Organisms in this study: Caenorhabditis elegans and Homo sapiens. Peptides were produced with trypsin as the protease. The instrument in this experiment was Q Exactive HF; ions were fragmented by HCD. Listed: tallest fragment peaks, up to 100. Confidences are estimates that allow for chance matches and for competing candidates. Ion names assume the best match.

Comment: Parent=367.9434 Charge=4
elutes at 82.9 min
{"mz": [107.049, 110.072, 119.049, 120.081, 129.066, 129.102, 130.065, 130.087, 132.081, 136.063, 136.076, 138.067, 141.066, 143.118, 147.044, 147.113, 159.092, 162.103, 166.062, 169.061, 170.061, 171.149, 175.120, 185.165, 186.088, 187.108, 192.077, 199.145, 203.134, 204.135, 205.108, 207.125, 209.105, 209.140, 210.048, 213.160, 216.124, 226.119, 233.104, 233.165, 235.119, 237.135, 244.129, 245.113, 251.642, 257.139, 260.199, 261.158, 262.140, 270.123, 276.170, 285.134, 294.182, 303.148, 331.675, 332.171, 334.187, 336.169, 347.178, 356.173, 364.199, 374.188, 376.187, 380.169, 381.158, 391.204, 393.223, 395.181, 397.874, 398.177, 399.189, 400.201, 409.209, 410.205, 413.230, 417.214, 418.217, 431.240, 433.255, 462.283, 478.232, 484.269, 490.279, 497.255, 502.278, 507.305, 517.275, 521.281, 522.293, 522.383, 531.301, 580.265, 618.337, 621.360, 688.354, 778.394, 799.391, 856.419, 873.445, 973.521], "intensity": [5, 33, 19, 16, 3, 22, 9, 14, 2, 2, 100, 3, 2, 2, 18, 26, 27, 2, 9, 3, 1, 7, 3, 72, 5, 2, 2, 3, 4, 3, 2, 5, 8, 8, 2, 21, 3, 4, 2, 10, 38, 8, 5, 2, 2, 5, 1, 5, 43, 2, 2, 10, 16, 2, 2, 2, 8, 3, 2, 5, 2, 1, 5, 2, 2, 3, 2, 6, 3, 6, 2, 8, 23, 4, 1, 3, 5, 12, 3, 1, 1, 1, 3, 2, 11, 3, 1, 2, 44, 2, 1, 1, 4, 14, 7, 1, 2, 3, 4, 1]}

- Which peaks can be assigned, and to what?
  147.11 y1 +K; 294.18 y2 +F; 431.24 y3 +H; 216.12 y3++; 502.28 y4 +A; 251.64 y4++; 688.35 y5 +W; 873.45 y7 +GQ; 398.18 b3 +YPH; 497.26 b4 +V; 391.20 b7++ +VGQ; 129.10 y1-H2O; 130.09 y1-NH3; 276.17 y2-H2O; 413.23 y3-H2O; 484.27 y4-H2O; 336.17 y5-NH3++; 799.39 y6-NH3; 400.20 y6-NH3++; 856.42 y7-NH3; 380.17 b3-H2O; 334.19 int PHV; 356.17 int AHF; 393.22 int HVVG; 395.18 int WAH; 433.26 int PHVV; 490.28 int PHVVG; 618.34 int PHVVGQ; 110.07 imm(H); 120.08 imm(F); 136.08 imm(Y); 159.09 imm(W)

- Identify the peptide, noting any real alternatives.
  YPHVVGQWAHFK
Confidence: almost certain
Also possible: none found

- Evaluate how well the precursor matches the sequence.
  The theoretical value, m/z 367.9426, yields a relative error of +2.3 ppm.

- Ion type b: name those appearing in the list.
  b3, b4 and b7.

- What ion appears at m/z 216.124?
  Peak m/z 216.124 -> y3++: the last 3 residues (HFK), charge 2+.

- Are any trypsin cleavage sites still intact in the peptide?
  Zero missed sites.